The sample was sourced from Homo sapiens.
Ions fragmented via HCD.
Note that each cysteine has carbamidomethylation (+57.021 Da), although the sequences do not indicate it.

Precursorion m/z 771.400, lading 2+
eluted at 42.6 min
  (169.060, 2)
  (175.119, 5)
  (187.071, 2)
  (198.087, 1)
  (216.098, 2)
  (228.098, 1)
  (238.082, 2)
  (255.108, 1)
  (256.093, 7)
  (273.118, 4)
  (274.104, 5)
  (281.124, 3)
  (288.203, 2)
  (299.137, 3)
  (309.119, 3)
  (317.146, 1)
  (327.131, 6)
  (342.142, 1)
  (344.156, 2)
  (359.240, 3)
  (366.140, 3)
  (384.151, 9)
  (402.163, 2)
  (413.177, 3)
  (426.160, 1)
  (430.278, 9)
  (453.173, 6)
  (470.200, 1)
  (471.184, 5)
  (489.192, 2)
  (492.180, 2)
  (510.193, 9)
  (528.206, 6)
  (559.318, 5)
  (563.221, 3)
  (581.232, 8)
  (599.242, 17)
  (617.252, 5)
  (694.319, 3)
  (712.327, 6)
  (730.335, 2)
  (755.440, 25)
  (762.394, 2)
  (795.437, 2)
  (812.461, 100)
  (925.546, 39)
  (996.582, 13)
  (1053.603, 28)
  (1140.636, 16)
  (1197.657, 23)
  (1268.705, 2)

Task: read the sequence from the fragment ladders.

A neutral mass of 1540.785 Da follows from the precursor at m/z 771.400 with charge 2+.

Take water plus a proton (19.018) as the start and read the y series from the C-terminus:
y1 175.119: +156.101 = R
y2 288.203: +113.084 = L/I
y3 359.240: +71.037 = A
y4 430.278: +71.038 = A
y5 559.318: +129.040 = E
y7 755.440: +196.122 = perhaps P + V (order unknown)
y8 812.461: +57.021 = G
y9 925.546: +113.085 = L/I
y10 996.582: +71.036 = A
y11 1053.603: +57.021 = G
y12 1140.636: +87.033 = S
y13 1197.657: +57.021 = G
y14 1268.705: +71.048 = A
Last y ion to whole peptide (MH+): 273.09 = a gap, left open

The b-ion series, read from the N-terminus, with a start of 1.007 (one proton):
b? 187.071: +186.064 = perhaps W, or A + D, or E + G (order unknown)
b? 274.104: +87.033 = S
b? 402.163: +128.059 = perhaps Q, or A + G (order unknown)
b? 489.192: +87.029 = S
b? 617.252: +128.060 = perhaps Q, or A + G (order unknown)
b? 730.335: +113.083 = L/I

Reading, N- to C-terminus: [186.064]SAGSGALG[196.122]EAALR (unresolved stretches are given as masses). Each L may be isoleucine.

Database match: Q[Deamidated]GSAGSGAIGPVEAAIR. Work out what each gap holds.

Q[Deamidated]G accounts for the 186.064 gap (calc. 186.064).
PV accounts for the 196.122 gap (calc. 196.121).
The peptide's calculated mass is 1540.785 Da.

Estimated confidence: confident, 99%
Explained peaks: 169.060 b(2)-H2O+ | 175.119 y(1)+ | 187.071 b(2)+ | 198.087 GSA-H2O internal | 216.098 GSA internal | 256.093 b(3)-H2O+ | 273.118 GSAG internal | 274.104 b(3)+ | 288.203 y(2)+ | 327.131 b(4)-H2O+ | 359.240 y(3)+ | 384.151 b(5)-H2O+ | 402.163 b(5)+ | 430.278 y(4)+ | 471.184 b(6)-H2O+ | 489.192 b(6)+ | 528.206 b(7)-H2O+ | 559.318 y(5)+ | 599.242 b(8)-H2O+ | 617.252 b(8)+ | 712.327 b(9)-H2O+ | 730.335 b(9)+ | 755.440 y(7)+ | 762.394 p-H2O++ | 795.437 y(8)-NH3+ | 812.461 y(8)+ | 925.546 y(9)+ | 996.582 y(10)+ | 1053.603 y(11)+ | 1140.636 y(12)+ | 1197.657 y(13)+ | 1268.705 y(14)+